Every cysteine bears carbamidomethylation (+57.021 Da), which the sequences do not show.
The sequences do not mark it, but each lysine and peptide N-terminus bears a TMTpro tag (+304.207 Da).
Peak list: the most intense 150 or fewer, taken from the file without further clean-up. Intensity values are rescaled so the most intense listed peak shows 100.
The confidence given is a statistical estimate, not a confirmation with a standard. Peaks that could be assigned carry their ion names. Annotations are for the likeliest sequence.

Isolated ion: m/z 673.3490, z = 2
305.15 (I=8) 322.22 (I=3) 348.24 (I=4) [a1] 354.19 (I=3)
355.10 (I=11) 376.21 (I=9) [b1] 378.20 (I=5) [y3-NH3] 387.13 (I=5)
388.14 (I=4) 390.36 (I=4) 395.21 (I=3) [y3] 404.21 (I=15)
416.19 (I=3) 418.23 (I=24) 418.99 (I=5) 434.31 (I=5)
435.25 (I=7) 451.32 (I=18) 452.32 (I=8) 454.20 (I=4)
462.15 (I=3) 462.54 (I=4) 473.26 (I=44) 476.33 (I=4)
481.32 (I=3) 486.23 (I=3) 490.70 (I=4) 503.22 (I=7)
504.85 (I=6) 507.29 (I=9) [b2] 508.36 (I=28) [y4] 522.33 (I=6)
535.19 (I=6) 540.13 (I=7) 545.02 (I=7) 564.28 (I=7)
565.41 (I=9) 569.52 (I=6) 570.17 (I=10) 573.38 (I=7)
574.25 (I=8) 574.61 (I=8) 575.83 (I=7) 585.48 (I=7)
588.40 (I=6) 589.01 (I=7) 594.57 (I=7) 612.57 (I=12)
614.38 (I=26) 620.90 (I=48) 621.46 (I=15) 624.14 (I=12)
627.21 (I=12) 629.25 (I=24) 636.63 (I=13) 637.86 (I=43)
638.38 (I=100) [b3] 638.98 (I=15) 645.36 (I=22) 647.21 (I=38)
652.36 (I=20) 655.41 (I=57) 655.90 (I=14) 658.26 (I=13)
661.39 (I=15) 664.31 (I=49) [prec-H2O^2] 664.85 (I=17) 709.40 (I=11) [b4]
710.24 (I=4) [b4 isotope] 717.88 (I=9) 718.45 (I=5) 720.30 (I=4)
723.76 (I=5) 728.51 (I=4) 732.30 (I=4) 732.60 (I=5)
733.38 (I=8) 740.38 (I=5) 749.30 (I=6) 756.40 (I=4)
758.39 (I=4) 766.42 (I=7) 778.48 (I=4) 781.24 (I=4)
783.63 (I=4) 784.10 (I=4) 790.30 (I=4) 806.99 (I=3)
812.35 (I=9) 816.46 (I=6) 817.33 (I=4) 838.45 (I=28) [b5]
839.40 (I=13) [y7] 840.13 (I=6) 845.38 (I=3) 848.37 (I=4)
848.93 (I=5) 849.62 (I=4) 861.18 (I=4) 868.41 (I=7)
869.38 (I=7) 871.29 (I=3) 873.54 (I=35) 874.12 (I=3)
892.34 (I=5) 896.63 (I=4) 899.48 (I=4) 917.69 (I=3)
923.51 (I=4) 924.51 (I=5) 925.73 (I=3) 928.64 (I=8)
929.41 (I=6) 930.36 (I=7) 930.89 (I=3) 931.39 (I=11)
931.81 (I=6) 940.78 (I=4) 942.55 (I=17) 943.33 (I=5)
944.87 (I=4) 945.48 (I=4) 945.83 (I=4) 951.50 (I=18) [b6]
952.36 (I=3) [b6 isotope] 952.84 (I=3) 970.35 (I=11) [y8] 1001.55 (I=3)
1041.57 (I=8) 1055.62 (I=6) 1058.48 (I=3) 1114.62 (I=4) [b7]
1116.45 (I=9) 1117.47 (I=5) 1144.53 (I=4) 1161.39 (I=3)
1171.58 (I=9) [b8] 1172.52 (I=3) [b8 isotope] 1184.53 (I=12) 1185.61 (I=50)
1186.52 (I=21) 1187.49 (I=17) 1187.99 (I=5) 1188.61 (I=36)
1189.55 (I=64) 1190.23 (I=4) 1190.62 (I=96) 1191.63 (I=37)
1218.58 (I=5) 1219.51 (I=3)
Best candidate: AMMAEIYGR - 99%
Modifications: only the fixed ones | Formula: C52[13C]7H97N13[15N]2O16S2 | Calculated monoisotopic mass: 1344.6855 Da | Precursor error: -1.5 ppm | Explained intensity: 18% | Observed mass: 1344.683 Da | Order taken from the database: none

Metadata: Taxon: Streptomyces formicae. Sample conditions: material: whole-cell biomass; medium: SFM agar; time: 5 days growth. Protein digestion was performed with trypsin. Fragmentation: CID; instrument: Orbitrap Eclipse. Fragment m/z values are accurate only to about 0.5.